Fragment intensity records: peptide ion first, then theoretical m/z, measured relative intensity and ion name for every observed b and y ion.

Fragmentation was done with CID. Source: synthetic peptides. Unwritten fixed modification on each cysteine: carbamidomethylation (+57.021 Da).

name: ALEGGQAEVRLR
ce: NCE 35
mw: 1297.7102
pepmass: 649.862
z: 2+
m_z: [185.128, 288.203, 314.171, 371.193, 372.230, 428.214, 436.259, 444.304, 464.770, 493.281, 506.265, 543.373, 556.273, 557.802, 562.807, 614.344, 627.310, 672.415, 743.452, 756.352, 855.421, 871.511, 928.532, 985.554, 1011.522, 1114.596, 1124.606, 1227.680]
rel: [1, 5, 3, 1, 4, 4, 1, 3, 5, 100, 1, 36, 4, 22, 1, 5, 5, 4, 6, 8, 5, 2, 2, 5, 11, 2, 17, 1]
ion: ["b_2", "y_2", "b_3", "b_4", "y_6(2+)", "b_5", "y_7(2+)", "y_3", "y_8(2+)", "y_9(2+)", "b_10(2+)", "y_4", "b_6", "y_10(2+)", "b_11(2+)", "y_11(2+)", "b_7", "y_5", "y_6", "b_8", "b_9", "y_7", "y_8", "y_9", "b_10", "y_10", "b_11", "y_11"]

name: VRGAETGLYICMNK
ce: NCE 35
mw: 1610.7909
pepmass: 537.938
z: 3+
m_z: [157.103, 192.621, 196.602, 256.177, 257.143, 261.156, 276.617, 307.666, 313.198, 333.159, 336.177, 384.235, 392.719, 414.691, 471.233, 474.251, 499.744, 513.278, 530.793, 550.267, 552.227, 610.808, 614.326, 614.789, 650.307, 665.311, 671.347, 676.328, 678.818, 784.431, 828.374, 941.458, 947.495, 998.480, 1060.579, 1099.527, 1228.570, 1351.650]
rel: [1, 1, 1, 4, 2, 10, 4, 6, 4, 22, 7, 14, 100, 54, 22, 96, 19, 25, 33, 6, 63, 31, 14, 14, 40, 69, 36, 36, 7, 62, 63, 3, 33, 1, 3, 1, 1, 1]
ion: ["b_3(2+)", "b_4(2+)", "y_3(2+)", "b_2", "b_5(2+)", "y_2", "y_4(2+)", "b_6(2+)", "b_3", "y_5(2+)", "b_7(2+)", "b_4", "b_8(2+)", "y_6(2+)", "y_7(2+)", "b_9(2+)", "y_8(2+)", "b_5", "b_10(2+)", "y_9(2+)", "y_4", "b_11(2+)", "b_6", "y_10(2+)", "y_11(2+)", "y_5", "b_7", "b_12(2+)", "y_12(2+)", "b_8", "y_6", "y_7", "b_9", "y_8", "b_10", "y_9", "y_10", "b_12"]

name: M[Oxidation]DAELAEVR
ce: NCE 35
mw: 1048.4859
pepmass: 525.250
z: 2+
m_z: [175.119, 263.070, 274.187, 294.179, 334.107, 358.701, 403.230, 451.733, 463.149, 474.267, 576.233, 587.351, 647.271, 716.394, 776.313, 787.431, 875.382, 902.458]
rel: [9, 51, 39, 1, 47, 1, 44, 3, 49, 100, 29, 98, 17, 100, 20, 62, 10, 12]
ion: ["y_1", "b_2", "y_2", "y_5(2+)", "b_3", "y_6(2+)", "y_3", "y_8(2+)", "b_4", "y_4", "b_5", "y_5", "b_6", "y_6", "b_7", "y_7", "b_8", "y_8"]

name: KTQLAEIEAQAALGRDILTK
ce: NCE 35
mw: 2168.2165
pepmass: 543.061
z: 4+
m_z: [181.126, 230.150, 236.150, 248.160, 249.157, 268.164, 271.668, 295.181, 305.859, 329.538, 336.190, 353.217, 358.208, 361.245, 373.232, 392.732, 395.903, 401.743, 419.582, 457.253, 458.285, 462.596, 471.293, 474.329, 492.772, 493.803, 500.291, 527.630, 529.322, 543.305, 556.801, 566.984, 589.356, 592.320, 593.351, 604.679, 627.838, 628.870, 641.362, 647.365, 671.372, 684.380, 693.391, 745.457, 749.933, 784.456, 790.941, 802.478, 814.454, 848.455, 849.973, 904.997, 906.515, 913.499, 915.562, 961.539, 970.544, 984.536, 986.599, 1012.063, 1057.636, 1112.595, 1256.732]
rel: [1, 1, 1, 1, 1, 1, 8, 1, 1, 2, 6, 1, 2, 1, 1, 12, 3, 10, 15, 30, 18, 8, 12, 1, 15, 18, 47, 3, 28, 1, 3, 4, 1, 8, 33, 2, 6, 61, 1, 2, 38, 11, 100, 1, 32, 12, 1, 1, 29, 1, 2, 1, 1, 6, 1, 1, 1, 1, 1, 1, 1, 1, 1]
ion: ["y_3(2+)", "b_2", "b_4(2+)", "y_2", "y_6(3+)", "y_7(3+)", "b_5(2+)", "y_5(2+)", "y_8(3+)", "y_9(3+)", "b_6(2+)", "y_10(3+)", "b_3", "y_3", "y_6(2+)", "b_7(2+)", "y_11(3+)", "y_7(2+)", "y_12(3+)", "b_8(2+)", "y_8(2+)", "y_13(3+)", "b_4", "y_4", "b_9(2+)", "y_9(2+)", "y_14(3+)", "b_15(3+)", "y_10(2+)", "y_15(3+)", "b_10(2+)", "y_16(3+)", "y_5", "b_11(2+)", "y_11(2+)", "y_17(3+)", "b_12(2+)", "y_12(2+)", "b_18(3+)", "y_18(3+)", "b_6", "b_13(2+)", "y_13(2+)", "y_6", "y_14(2+)", "b_7", "b_15(2+)", "y_7", "y_15(2+)", "b_16(2+)", "y_16(2+)", "b_17(2+)", "y_17(2+)", "b_8", "y_8", "b_18(2+)", "y_18(2+)", "b_9", "y_9", "b_19(2+)", "y_10", "b_10", "y_12"]

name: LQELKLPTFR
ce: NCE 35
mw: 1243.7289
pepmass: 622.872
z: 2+
m_z: [175.119, 242.150, 317.190, 322.187, 363.231, 371.193, 381.237, 423.235, 437.779, 462.282, 484.277, 502.300, 520.288, 535.816, 566.330, 612.372, 633.372, 725.456, 761.467, 822.508, 874.551, 923.556, 1003.594, 1070.625, 1131.652]
rel: [1, 25, 1, 1, 1, 37, 3, 4, 3, 1, 22, 22, 100, 1, 20, 8, 86, 39, 61, 1, 50, 1, 56, 6, 1]
ion: ["y_1", "b_2", "y_5(2+)", "y_2", "b_6(2+)", "b_3", "y_6(2+)", "y_3", "y_7(2+)", "b_8(2+)", "b_4", "y_8(2+)", "y_4", "b_9(2+)", "y_9(2+)", "b_5", "y_5", "b_6", "y_6", "b_7", "y_7", "b_8", "y_8", "b_9", "y_9"]

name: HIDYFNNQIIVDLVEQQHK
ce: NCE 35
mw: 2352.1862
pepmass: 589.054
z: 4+
m_z: [180.768, 251.150, 284.172, 294.500, 335.169, 338.658, 366.177, 384.704, 395.680, 412.230, 441.246, 441.254, 452.701, 483.940, 498.759, 516.730, 521.954, 529.241, 540.289, 548.293, 559.969, 573.272, 604.835, 608.992, 629.814, 661.377, 669.331, 676.309, 679.349, 701.688, 725.407, 736.367, 736.862, 768.400, 782.428, 790.352, 793.404, 839.450, 881.484, 904.395, 907.460, 994.515, 996.511, 1032.453, 1035.518, 1095.579, 1145.537, 1208.663]
rel: [1, 1, 1, 1, 1, 5, 1, 1, 3, 1, 6, 6, 15, 3, 3, 19, 12, 17, 1, 10, 12, 19, 100, 2, 2, 95, 1, 11, 1, 1, 17, 1, 1, 1, 16, 7, 1, 13, 1, 1, 1, 1, 1, 4, 1, 1, 1, 1]
ion: ["y_4(3+)", "b_2", "y_2", "y_7(3+)", "y_5(2+)", "b_5(2+)", "b_3", "y_6(2+)", "b_6(2+)", "y_3", "y_7(2+)", "y_11(3+)", "b_7(2+)", "y_12(3+)", "y_8(2+)", "b_8(2+)", "y_13(3+)", "b_4", "y_4", "y_9(2+)", "y_14(3+)", "b_9(2+)", "y_10(2+)", "y_15(3+)", "b_10(2+)", "y_11(2+)", "y_5", "b_5", "b_11(2+)", "y_17(3+)", "y_12(2+)", "b_18(3+)", "b_12(2+)", "y_6", "y_13(2+)", "b_6", "b_13(2+)", "y_14(2+)", "y_7", "b_7", "b_15(2+)", "y_16(2+)", "y_8", "b_8", "b_17(2+)", "y_9", "b_9", "y_10"]

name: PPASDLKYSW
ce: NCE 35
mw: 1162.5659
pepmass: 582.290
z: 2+
m_z: [195.113, 205.097, 266.150, 292.129, 353.182, 355.198, 406.203, 436.729, 455.193, 468.209, 480.245, 485.237, 533.764, 696.372, 709.388, 811.398, 872.451, 898.430, 959.483, 969.468, 1066.520]
rel: [3, 26, 4, 32, 5, 1, 1, 9, 8, 43, 35, 2, 100, 29, 50, 4, 25, 14, 18, 13, 19]
ion: ["b_2", "y_1", "b_3", "y_2", "b_4", "b_7(2+)", "y_6(2+)", "b_8(2+)", "y_3", "b_5", "b_9(2+)", "y_8(2+)", "y_9(2+)", "y_5", "b_7", "y_6", "b_8", "y_7", "b_9", "y_8", "y_9"]

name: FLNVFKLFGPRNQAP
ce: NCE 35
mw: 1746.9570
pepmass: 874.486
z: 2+
m_z: [375.203, 429.209, 474.271, 564.320, 585.310, 621.340, 682.363, 717.406, 739.385, 744.410, 749.434, 781.436, 816.954, 862.519, 886.453, 999.537, 1009.587, 1066.608, 1127.632, 1163.661, 1274.700, 1319.762, 1373.769, 1433.805, 1632.901]
rel: [11, 3, 6, 4, 4, 13, 29, 5, 58, 21, 8, 17, 100, 22, 43, 36, 25, 12, 21, 1, 17, 4, 1, 1, 1]
ion: ["b_3", "y_4", "b_4", "y_10(2+)", "y_5", "b_5", "y_6", "b_12(2+)", "y_7", "y_13(2+)", "b_6", "b_13(2+)", "b_14(2+)", "b_7", "y_8", "y_9", "b_8", "b_9", "y_10", "b_10", "y_11", "b_11", "y_12", "b_12", "b_14"]

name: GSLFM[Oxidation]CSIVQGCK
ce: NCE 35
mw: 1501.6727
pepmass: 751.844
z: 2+
m_z: [258.145, 307.143, 364.165, 396.208, 405.213, 476.223, 492.223, 549.741, 552.249, 591.292, 623.275, 679.817, 704.376, 712.279, 723.333, 791.408, 799.311, 912.395, 951.439, 1011.464, 1098.474, 1139.522, 1196.544, 1245.542, 1356.574, 1358.627]
rel: [3, 5, 34, 1, 4, 1, 53, 11, 9, 59, 64, 31, 15, 11, 100, 31, 4, 16, 51, 31, 39, 29, 4, 11, 13, 1]
ion: ["b_3", "y_2", "y_3", "y_7(2+)", "b_4", "y_8(2+)", "y_4", "y_9(2+)", "b_5", "y_5", "y_10(2+)", "y_11(2+)", "y_6", "b_6", "y_12(2+)", "y_7", "b_7", "b_8", "y_8", "b_9", "y_9", "b_10", "b_11", "y_10", "b_12", "y_11"]

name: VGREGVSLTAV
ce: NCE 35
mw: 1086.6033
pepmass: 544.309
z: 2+
m_z: [157.097, 189.123, 290.171, 313.198, 343.185, 399.727, 403.255, 442.241, 450.251, 466.264, 485.769, 490.287, 494.775, 499.262, 589.356, 598.331, 646.377, 685.363, 775.420, 798.447, 899.495, 931.521, 970.532, 988.542]
rel: [1, 12, 12, 6, 2, 2, 5, 20, 40, 1, 100, 10, 18, 6, 1, 26, 1, 11, 1, 34, 41, 1, 10, 2]
ion: ["b_2", "y_2", "y_3", "b_3", "b_7(2+)", "b_8(2+)", "y_4", "b_4", "b_9(2+)", "y_9(2+)", "b_10(2+)", "y_5", "y_10(2+)", "b_5", "y_6", "b_6", "y_7", "b_7", "y_8", "b_8", "b_9", "y_9", "b_10", "y_10"]

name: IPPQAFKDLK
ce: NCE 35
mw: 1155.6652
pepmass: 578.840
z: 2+
m_z: [211.144, 260.197, 308.197, 325.697, 361.216, 375.224, 391.732, 425.245, 436.255, 449.245, 473.771, 503.319, 505.787, 507.293, 522.298, 650.387, 654.361, 721.424, 782.456, 849.483, 897.483, 946.536, 1010.567, 1043.588]
rel: [7, 20, 1, 1, 2, 3, 1, 1, 2, 2, 19, 2, 2, 4, 100, 2, 2, 4, 3, 1, 31, 50, 4, 1]
ion: ["b_2", "y_2", "b_3", "y_5(2+)", "y_6(2+)", "y_3", "b_7(2+)", "y_7(2+)", "b_4", "b_8(2+)", "y_8(2+)", "y_4", "b_9(2+)", "b_5", "y_9(2+)", "y_5", "b_6", "y_6", "b_7", "y_7", "b_8", "y_8", "b_9", "y_9"]

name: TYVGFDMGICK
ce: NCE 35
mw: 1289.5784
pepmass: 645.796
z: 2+
m_z: [265.118, 307.143, 362.162, 364.187, 420.228, 421.208, 435.696, 464.207, 477.249, 513.741, 568.277, 595.273, 608.289, 683.304, 723.316, 814.344, 870.385, 871.365, 927.406, 984.450, 1026.475, 1144.480]
rel: [37, 10, 1, 19, 4, 5, 1, 1, 16, 40, 7, 6, 16, 6, 18, 8, 15, 6, 100, 10, 100, 8]
ion: ["b_2", "y_2", "y_6(2+)", "b_3", "y_3", "b_4", "y_7(2+)", "y_8(2+)", "y_4", "y_9(2+)", "b_5", "y_10(2+)", "y_5", "b_6", "y_6", "b_7", "y_7", "b_8", "y_8", "b_9", "y_9", "b_10"]